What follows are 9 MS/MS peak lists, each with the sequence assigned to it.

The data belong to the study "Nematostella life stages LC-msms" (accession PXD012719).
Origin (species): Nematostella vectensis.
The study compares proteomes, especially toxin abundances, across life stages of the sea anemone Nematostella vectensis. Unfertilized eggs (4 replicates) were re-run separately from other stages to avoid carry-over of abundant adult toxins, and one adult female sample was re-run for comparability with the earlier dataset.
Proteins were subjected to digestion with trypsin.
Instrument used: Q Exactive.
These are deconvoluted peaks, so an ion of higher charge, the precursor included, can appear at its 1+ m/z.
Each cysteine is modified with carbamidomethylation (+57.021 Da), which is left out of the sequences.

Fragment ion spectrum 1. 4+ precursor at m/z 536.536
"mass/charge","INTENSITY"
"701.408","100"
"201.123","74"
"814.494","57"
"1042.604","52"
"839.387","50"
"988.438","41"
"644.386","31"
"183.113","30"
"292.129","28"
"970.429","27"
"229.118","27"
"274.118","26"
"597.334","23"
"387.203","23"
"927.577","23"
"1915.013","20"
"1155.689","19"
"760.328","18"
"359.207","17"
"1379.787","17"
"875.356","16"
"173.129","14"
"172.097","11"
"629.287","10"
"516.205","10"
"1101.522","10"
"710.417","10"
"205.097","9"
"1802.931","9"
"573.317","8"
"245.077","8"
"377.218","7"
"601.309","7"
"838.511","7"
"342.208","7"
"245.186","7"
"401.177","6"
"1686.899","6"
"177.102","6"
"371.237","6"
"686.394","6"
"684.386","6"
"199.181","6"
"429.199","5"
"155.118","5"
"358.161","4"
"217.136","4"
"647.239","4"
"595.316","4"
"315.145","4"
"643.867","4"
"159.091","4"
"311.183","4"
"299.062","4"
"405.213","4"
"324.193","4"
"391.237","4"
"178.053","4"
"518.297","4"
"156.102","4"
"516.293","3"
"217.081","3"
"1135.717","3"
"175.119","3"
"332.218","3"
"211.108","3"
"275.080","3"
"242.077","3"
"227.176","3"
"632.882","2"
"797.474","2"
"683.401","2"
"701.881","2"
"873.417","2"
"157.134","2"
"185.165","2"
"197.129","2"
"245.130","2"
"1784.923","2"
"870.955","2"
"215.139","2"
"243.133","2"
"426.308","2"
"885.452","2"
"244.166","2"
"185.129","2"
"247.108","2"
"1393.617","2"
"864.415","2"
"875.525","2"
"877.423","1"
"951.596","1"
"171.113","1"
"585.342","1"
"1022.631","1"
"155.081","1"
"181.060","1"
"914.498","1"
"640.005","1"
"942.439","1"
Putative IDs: {"EVLDREDMIDLLGPRPFK": "99%"}
Matched intensity: 60%
Backbone bonds with an ion: 11 of 17
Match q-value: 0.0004
Stretches of unproven order: E1-V2, R5-D7, P14-R15, P16-K18
Annotation: 391.237 (y3), 644.386 (y5), 701.408 (y6), 814.494 (y7), 927.577 (y8), 1042.604 (y9), 1155.689 (y10), 643.867 (y11 2+), 1686.899 (y14), 601.309 (y15 3+), 1915.013 (y16), 229.118 (b2), 429.199 (b7 2+), 988.438 (b8), 1101.522 (b9), 684.386 (y6-NH3), 211.108 (b2-H2O), 324.193 (b3-H2O), 595.316 (b5-H2O), 839.387 (b7-H2O), 970.429 (b8-H2O), 201.123 (a2), 155.081 (internal-GP), 171.113 (internal-LG), 199.181 (internal-LL-CO), 217.081 (internal-ED-CO), 217.136 (internal-MI-CO), 227.176 (internal-LL), 245.077 (internal-ED), 245.130 (internal-MI), 311.183 (internal-GPR), 401.177 (internal-DRE), 516.205 (internal-DRED)

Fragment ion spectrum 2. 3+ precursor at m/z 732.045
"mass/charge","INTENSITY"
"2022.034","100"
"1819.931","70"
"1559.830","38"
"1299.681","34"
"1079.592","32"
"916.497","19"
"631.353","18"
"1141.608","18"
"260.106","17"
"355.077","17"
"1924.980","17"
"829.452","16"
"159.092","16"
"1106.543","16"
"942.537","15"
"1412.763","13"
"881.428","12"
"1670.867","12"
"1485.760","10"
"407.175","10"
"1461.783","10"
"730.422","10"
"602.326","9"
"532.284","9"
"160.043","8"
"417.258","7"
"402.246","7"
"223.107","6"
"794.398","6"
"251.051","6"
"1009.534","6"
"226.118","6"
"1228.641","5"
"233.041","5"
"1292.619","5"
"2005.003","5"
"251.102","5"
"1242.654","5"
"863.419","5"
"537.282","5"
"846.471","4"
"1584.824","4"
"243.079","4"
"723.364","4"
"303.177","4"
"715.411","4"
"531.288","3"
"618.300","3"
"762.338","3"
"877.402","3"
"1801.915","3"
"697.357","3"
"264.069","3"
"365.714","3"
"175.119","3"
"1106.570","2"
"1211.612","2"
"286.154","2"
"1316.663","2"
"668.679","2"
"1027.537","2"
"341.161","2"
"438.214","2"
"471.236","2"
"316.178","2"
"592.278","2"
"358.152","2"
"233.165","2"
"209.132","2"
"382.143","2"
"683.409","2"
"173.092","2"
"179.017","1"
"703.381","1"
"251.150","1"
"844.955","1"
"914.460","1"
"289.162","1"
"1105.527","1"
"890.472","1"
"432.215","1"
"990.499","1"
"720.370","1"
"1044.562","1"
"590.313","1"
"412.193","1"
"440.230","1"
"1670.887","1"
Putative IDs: {"ATPPGWVWASPQWVVDKNR": "99%"}
Matched intensity: 42%
Backbone bonds with an ion: 16 of 18
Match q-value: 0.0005
Stretches of unproven order: A1-T2, G5-W6
Annotation: 175.119 (y1), 289.162 (y2), 417.258 (y3), 209.132 (y3 2+), 532.284 (y4), 631.353 (y5), 316.178 (y5 2+), 730.422 (y6), 365.714 (y6 2+), 916.497 (y7), 1044.562 (y8), 1141.608 (y9), 1228.641 (y10), 1299.681 (y11), 1485.760 (y12), 1584.824 (y13), 914.460 (y15 2+), 1924.980 (y16), 2022.034 (y17), 173.092 (b2), 1027.537 (y8-NH3), 1211.612 (y10-NH3), 2005.003 (y17-NH3), 341.161 (internal-PGW), 438.214 (internal-PPGW), 440.230 (internal-PGWV), 537.282 (internal-PPGWV), 723.364 (internal-PPGWVW), 159.092 (imm W)

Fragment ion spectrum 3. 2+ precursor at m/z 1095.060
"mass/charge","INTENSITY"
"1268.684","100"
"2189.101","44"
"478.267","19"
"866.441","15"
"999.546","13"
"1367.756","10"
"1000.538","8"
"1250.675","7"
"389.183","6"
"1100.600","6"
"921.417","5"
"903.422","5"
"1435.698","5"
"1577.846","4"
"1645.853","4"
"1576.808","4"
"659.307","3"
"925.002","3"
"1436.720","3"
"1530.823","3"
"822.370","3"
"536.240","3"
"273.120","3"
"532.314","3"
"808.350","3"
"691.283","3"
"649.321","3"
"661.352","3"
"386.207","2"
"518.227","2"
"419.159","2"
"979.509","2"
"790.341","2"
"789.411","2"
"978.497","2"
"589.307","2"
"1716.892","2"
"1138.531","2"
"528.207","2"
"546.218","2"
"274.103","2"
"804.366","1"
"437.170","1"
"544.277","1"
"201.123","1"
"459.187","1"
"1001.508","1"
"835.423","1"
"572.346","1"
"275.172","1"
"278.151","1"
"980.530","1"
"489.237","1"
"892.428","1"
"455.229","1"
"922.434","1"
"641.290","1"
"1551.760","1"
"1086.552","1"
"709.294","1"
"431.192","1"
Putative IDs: {"LSGQSADYVPATPIQENGTIK": "99%"}
Matched intensity: 54%
Backbone bonds with an ion: 12 of 20
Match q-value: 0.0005
Stretches of unproven order: L1-S2, G3-Q4, P10-A11, P13-I14, N17-K21
Annotation: 532.314 (y5), 661.352 (y6), 789.411 (y7), 999.546 (y9), 1100.600 (y10), 1268.684 (y12), 1367.756 (y13), 1530.823 (y14), 1645.853 (y15), 1716.892 (y16), 201.123 (b2), 386.207 (b4), 544.277 (b6), 659.307 (b7), 822.370 (b8), 921.417 (b9), 1250.675 (y12-H2O), 455.229 (b5-H2O), 641.290 (b7-H2O), 804.366 (b8-H2O), 903.422 (b9-H2O), 1086.552 (p-NH3 2+), 273.120 (internal-SGQ), 274.103 (internal-SAD), 437.170 (internal-SADY)

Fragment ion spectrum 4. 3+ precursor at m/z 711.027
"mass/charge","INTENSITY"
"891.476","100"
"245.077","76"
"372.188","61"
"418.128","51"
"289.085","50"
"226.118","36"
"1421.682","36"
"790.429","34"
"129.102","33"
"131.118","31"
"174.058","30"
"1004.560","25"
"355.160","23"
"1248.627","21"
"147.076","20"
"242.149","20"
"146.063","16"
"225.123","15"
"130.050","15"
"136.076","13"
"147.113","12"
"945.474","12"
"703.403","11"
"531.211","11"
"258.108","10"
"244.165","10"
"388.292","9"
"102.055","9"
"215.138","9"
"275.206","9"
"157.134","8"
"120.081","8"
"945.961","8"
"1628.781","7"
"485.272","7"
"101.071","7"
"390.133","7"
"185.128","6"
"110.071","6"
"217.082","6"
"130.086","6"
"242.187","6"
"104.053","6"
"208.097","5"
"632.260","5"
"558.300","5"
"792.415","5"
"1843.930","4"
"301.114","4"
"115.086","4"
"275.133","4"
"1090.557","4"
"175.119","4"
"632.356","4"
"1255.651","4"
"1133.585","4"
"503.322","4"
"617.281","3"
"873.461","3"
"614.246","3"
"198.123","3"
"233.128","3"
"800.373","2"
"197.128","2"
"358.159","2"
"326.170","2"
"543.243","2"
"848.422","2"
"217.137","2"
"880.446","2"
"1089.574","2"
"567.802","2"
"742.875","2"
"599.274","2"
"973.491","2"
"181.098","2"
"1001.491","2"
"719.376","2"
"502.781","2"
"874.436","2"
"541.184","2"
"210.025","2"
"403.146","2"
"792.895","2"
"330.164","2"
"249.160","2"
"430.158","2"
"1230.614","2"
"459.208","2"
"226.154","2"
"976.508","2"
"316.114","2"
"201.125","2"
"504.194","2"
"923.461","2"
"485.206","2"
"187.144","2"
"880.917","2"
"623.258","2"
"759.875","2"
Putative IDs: {"LQGDQELKEAENKYLPQQ": "90%"}
Matched intensity: 23%
Backbone bonds with an ion: 6 of 17
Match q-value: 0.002
Stretches of unproven order: L1-Q2, G3-E9, A10-Y14
Annotation: 147.076 (y1), 275.133 (y2), 372.188 (y3), 485.272 (y4), 1090.557 (y9), 945.474 (y16 2+), 242.149 (b2), 880.446 (b15 2+), 130.050 (y1-NH3), 258.108 (y2-NH3), 355.160 (y3-NH3), 225.123 (b2-NH3), 1628.781 (b14-H2O), 301.114 (internal-QGD), 430.158 (internal-GDQE), 101.071 (imm Q), 102.055 (imm E), 136.076 (imm Y)

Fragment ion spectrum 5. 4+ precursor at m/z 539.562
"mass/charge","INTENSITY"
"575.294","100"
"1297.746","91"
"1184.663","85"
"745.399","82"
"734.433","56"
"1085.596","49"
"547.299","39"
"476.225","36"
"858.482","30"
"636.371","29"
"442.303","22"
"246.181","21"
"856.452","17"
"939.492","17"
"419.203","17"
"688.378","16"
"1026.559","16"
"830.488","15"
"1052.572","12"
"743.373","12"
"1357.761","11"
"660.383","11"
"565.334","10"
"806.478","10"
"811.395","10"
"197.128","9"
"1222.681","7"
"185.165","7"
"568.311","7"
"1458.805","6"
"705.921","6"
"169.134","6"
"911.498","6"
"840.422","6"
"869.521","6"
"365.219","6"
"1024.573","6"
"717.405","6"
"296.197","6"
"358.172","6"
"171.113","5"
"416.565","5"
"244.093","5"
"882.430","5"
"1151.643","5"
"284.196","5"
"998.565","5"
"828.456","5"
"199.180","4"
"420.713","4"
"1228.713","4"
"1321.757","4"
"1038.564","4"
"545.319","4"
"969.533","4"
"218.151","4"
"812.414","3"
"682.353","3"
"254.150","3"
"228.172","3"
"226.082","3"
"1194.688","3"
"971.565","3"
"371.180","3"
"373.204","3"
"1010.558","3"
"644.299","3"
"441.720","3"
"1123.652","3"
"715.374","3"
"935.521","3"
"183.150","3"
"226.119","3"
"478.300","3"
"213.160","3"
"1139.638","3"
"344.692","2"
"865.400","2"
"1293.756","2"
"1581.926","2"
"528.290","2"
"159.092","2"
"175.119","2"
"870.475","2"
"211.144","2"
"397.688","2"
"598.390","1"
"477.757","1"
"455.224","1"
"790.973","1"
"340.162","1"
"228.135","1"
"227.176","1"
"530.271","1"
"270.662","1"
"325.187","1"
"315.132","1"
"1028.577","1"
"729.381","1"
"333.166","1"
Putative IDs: {"RFDGVLGIIVTDRDGVPVVK": "99%"}
Matched intensity: 70%
Backbone bonds with an ion: 12 of 19
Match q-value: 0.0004
Stretches of unproven order: R1-D3, T11-D12, R13-D14, G15-V16, P17-V18, V19-K20
Annotation: 246.181 (y2), 442.303 (y4), 598.390 (y6), 869.521 (y8), 1085.596 (y10), 1184.663 (y11), 1297.746 (y12), 705.921 (y13 2+), 734.433 (y14 2+), 790.973 (y15 2+), 419.203 (b3), 476.225 (b4), 575.294 (b5), 688.378 (b6), 344.692 (b6 2+), 745.399 (b7), 373.204 (b7 2+), 858.482 (b8), 971.565 (b9), 228.172 (y2-H2O), 547.299 (a5), 660.383 (a6), 717.405 (a7), 830.488 (a8), 169.134 (internal-VP-CO), 171.113 (internal-LG), 185.165 (internal-VL-CO), 197.128 (internal-VP), 199.180 (internal-II-CO), 213.160 (internal-VL), 227.176 (internal-II), 254.150 (internal-GVP), 284.196 (internal-LGI), 296.197 (internal-VPV)

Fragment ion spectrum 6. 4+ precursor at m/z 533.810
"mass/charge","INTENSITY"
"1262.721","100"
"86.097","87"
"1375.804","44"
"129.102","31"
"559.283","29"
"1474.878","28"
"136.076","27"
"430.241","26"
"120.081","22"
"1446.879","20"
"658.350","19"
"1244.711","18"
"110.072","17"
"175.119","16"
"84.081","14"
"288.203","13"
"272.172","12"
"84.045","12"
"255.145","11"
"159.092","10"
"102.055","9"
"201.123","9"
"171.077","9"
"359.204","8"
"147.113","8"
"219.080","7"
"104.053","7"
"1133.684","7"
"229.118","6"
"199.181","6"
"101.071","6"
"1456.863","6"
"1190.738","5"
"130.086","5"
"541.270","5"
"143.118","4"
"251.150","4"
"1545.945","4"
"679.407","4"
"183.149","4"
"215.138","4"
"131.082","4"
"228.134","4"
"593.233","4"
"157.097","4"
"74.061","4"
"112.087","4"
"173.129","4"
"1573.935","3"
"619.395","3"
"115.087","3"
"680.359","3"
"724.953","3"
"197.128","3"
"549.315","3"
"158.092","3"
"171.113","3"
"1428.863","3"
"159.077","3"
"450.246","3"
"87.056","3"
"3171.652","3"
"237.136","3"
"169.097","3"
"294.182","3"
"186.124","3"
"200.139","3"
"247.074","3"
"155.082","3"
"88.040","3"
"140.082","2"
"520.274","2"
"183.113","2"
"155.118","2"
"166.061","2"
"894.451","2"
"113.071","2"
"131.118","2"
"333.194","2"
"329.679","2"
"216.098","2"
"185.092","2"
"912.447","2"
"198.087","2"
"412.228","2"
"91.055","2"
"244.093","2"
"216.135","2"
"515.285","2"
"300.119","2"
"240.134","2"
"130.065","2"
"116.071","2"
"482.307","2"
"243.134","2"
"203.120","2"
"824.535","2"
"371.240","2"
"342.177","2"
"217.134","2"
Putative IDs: {"ELRVPVLRPSDLVVEASPR": "99%"}
Matched intensity: 62%
Backbone bonds with an ion: 10 of 18
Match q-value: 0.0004
Stretches of unproven order: E1-L2, R3-R8, P9-D11
Annotation: 175.119 (y1), 272.172 (y2), 359.204 (y3), 430.241 (y4), 559.283 (y5), 658.350 (y6), 329.679 (y6 2+), 243.134 (b2), 482.307 (b8 2+), 1262.721 (b11), 1375.804 (b12), 1474.878 (b13), 1573.935 (b14), 158.092 (y1-NH3), 255.145 (y2-NH3), 342.177 (y3-NH3), 412.228 (y4-H2O), 541.270 (y5-H2O), 1244.711 (b11-H2O), 679.407 (b12-H2O 2+), 1456.863 (b13-H2O), 102.055 (a1), 215.138 (a2), 371.240 (a3), 1446.879 (a13), 1545.945 (a14), 131.082 (internal-AS-CO), 157.097 (internal-PS-CO), 159.077 (internal-AS), 185.092 (internal-PS), 197.128 (internal-VP), 201.123 (internal-DL-CO), 229.118 (internal-DL), 300.119 (internal-PSD), 84.045 (imm E-H2O), 86.097 (imm L/I), 88.040 (imm D), 112.087 (imm R-NH3)

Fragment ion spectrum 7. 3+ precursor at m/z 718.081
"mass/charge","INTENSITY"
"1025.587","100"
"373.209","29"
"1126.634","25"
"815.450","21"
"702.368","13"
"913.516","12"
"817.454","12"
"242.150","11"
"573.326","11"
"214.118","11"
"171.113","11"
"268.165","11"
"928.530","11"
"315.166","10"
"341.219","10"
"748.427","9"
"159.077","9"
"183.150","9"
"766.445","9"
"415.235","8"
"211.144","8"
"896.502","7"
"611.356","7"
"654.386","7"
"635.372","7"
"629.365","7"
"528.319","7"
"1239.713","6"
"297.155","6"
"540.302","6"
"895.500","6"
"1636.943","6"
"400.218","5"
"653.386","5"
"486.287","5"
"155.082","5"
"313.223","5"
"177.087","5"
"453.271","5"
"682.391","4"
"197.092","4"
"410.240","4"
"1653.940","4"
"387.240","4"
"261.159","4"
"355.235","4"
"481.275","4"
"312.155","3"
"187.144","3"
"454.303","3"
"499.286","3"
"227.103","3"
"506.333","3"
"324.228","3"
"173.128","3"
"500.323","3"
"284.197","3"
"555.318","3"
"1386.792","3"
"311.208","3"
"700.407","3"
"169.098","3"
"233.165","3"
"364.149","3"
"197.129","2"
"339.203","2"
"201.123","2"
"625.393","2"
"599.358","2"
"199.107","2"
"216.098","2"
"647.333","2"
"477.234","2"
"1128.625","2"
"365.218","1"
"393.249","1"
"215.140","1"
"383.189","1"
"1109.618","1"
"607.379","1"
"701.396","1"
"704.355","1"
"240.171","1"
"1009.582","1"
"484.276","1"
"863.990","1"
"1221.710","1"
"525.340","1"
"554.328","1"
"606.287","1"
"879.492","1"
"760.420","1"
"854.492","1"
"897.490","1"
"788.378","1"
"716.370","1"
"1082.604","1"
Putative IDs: {"VNTIAPGLFLTPLLESLPEK": "99%"}
Matched intensity: 75%
Backbone bonds with an ion: 13 of 19
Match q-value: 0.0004
Stretches of unproven order: V1-N2, I4-A5, P6-L8, P18-K20
Annotation: 373.209 (y3), 486.287 (y4), 573.326 (y5), 702.368 (y6), 815.450 (y7), 928.530 (y8), 1025.587 (y9), 1126.634 (y10), 1239.713 (y11), 1386.792 (y12), 1653.940 (y15), 214.118 (b2), 315.166 (b3), 499.286 (b5), 766.445 (b8), 913.516 (b9), 555.318 (y5-H2O), 1221.710 (y11-H2O), 611.356 (y11-H2O 2+), 854.492 (y16-NH3 2+), 197.092 (b2-NH3), 297.155 (b3-H2O), 410.240 (b4-H2O), 481.275 (b5-H2O), 748.427 (b8-H2O), 895.500 (b9-H2O), 1009.582 (b10-NH3), 1109.618 (b11-H2O), 155.082 (internal-PG), 169.098 (internal-AP), 171.113 (internal-GL), 173.128 (internal-SL-CO), 183.150 (internal-PL-CO), 187.144 (internal-TI-CO), 197.129 (internal-TI-H2O), 199.107 (internal-TP), 201.123 (internal-SL), 211.144 (internal-PL), 215.140 (internal-TI), 216.098 (internal-NT), 227.103 (internal-PE), 233.165 (internal-LF-CO), 261.159 (internal-LF), 268.165 (internal-PGL), 324.228 (internal-PLL), 339.203 (internal-IAPG), 400.218 (internal-NTIA), 415.235 (internal-PGLF), 453.271 (internal-PLLE), 528.319 (internal-PGLFL), 540.302 (internal-PLLES), 629.365 (internal-PGLFLT), 653.386 (internal-PLLESL)

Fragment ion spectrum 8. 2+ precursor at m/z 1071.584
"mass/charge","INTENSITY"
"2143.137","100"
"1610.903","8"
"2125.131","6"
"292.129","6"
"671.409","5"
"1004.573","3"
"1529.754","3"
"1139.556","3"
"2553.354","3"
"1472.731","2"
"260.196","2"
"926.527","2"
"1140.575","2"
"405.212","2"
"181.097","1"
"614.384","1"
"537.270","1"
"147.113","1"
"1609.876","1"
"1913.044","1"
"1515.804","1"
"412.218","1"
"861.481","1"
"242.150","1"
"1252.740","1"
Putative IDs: {"YQLQPIDKFFLVITGTMK": "90%"}
Matched intensity: 6%
Backbone bonds with an ion: 4 of 17
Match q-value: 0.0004
Stretches of unproven order: Y1-Q2, Q4-I13, T14-M17
Annotation: 147.113 (y1), 537.270 (y5), 292.129 (b2), 405.212 (b3)

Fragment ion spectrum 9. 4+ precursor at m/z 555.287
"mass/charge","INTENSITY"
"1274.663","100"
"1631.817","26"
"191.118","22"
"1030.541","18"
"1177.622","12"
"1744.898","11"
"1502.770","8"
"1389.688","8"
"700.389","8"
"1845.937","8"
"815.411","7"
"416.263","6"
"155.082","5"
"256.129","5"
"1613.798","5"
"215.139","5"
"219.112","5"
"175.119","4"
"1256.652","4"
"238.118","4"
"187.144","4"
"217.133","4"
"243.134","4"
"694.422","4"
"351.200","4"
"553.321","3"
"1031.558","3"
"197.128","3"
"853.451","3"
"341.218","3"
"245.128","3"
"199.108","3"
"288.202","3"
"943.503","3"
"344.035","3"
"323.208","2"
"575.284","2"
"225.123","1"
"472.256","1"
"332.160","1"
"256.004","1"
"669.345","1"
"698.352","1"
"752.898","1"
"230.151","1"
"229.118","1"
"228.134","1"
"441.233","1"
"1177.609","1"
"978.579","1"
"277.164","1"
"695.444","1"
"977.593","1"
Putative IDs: {"AFGPTIELDPFSKDFHQIR": "99%"}
Matched intensity: 88%
Backbone bonds with an ion: 16 of 18
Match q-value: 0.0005
Stretches of unproven order: A1-F2, G3-P4
Annotation: 175.119 (y1), 288.202 (y2), 416.263 (y3), 553.321 (y4), 277.164 (y4 2+), 700.389 (y5), 815.411 (y6), 943.503 (y7), 472.256 (y7 2+), 1030.541 (y8), 1177.609 (y9), 1274.663 (y10), 1389.688 (y11), 1502.770 (y12), 1631.817 (y13), 1744.898 (y14), 1845.937 (y15), 219.112 (b2), 1256.652 (y10-H2O), 1613.798 (y13-H2O), 698.352 (b7-H2O), 191.118 (a2), 155.082 (internal-GP), 187.144 (internal-TI-CO), 197.128 (internal-TI-H2O), 199.108 (internal-PT), 215.139 (internal-TI), 217.133 (internal-PF-CO), 225.123 (internal-IE-H2O), 229.118 (internal-LD), 238.118 (internal-GPT-H2O), 243.134 (internal-IE), 245.128 (internal-PF), 256.129 (internal-GPT), 332.160 (internal-PFS), 441.233 (internal-PTIE), 575.284 (internal-PFSKD), 669.345 (internal-PTIELD)